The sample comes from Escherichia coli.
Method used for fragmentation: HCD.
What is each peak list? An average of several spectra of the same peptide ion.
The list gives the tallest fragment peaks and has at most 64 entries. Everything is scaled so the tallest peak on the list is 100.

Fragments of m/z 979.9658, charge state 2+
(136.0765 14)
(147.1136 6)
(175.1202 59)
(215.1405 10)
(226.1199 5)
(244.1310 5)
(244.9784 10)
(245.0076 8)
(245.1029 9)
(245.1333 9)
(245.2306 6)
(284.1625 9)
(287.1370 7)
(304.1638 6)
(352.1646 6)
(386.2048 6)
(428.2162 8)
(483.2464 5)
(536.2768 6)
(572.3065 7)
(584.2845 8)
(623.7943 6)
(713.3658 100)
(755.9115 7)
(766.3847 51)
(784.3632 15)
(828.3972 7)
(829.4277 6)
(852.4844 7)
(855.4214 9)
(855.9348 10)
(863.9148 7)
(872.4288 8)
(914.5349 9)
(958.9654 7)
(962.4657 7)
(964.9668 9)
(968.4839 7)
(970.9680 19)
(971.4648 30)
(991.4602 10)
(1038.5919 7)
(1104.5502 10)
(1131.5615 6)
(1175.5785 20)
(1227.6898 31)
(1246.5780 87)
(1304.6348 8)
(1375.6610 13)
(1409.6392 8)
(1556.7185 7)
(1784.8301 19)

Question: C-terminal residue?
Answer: R, arginine.

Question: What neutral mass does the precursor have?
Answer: Multiplying (m/z − 1.00728) by 2 gives a neutral mass of 1957.917 Da.

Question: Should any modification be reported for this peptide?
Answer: No reportable modification.

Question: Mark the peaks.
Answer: y1 +R (175.1202) | y2 +E (304.1638) | y5 +YFV (713.3658) | y6 +D (828.3972) | y7 +Y (991.4602) | y8 +L (1104.5502) | y9 +A (1175.5785) | y10 +E (1304.6348) | y11 +A (1375.6610) | y12++ +R (766.3847) | y14++ +PD (872.4288) | b6 (584.2845) | b8 +AE (784.3632) | b10 +AL (968.4839) | b11 +Y (1131.5615) | b12 +D (1246.5780) | b12++ (623.7943) | b13 +Y (1409.6392) | b14 +F (1556.7185) | b16 +VE (1784.8301) | y2-NH3 (287.1370) | y3-NH3 (386.2048) | y14-NH3++ (863.9148) | precursor-H2O++ (970.9680) | precursor-NH3++ (971.4648) | imm(Y) (136.0765)

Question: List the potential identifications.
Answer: GASPDRAEALYDYFVER
Estimated probability: 99%
Other possibilities: none in contention

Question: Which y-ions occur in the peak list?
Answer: y1, y2, y5, y6, y7, y8, y9, y10, y11, y12 and y14.

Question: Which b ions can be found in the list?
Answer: b6, b8, b10, b11, b12, b13, b14 and b16.